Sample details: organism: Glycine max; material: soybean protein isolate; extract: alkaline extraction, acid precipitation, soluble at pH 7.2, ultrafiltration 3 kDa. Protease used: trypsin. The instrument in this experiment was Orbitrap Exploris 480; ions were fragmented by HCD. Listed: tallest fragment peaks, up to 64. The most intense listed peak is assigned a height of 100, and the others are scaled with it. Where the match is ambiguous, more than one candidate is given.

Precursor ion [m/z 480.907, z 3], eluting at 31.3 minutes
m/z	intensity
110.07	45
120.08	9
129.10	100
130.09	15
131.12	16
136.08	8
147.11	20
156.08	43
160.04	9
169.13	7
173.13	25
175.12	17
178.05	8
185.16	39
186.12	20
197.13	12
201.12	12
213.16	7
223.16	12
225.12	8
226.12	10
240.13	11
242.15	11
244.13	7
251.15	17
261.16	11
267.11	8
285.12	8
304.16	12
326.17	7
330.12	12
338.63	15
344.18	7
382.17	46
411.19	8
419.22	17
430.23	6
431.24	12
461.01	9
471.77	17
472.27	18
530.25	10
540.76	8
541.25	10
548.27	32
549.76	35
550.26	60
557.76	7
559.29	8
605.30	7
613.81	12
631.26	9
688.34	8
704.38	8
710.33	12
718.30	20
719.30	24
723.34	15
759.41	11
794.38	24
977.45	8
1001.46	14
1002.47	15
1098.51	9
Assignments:
ion	m/z
y1+ +K	147.11
y2+ +N	261.16
y4+ +SA	419.22
y5+ +E	548.27
y10+	977.45
y11++ +H	557.76
b7+	723.34
b8+ +A	794.38
y1-H2O+	129.10
y1-NH3+	130.09
y2-NH3+	244.13
y5-H2O+	530.25
a2+	186.12
immonium H	110.07
Interpretation: NVIHGSDAVESANK
ID confidence: secure, 99%
Modifications: none
Elemental formula: C59H97N19O23
Monoisotopic mass: 1439.7005 Da
Intensity explained: 31%
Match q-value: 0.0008
Neutral mass: 1439.699 Da
Order not shown by the fragments: N1-I3, G5-D7, S11-A12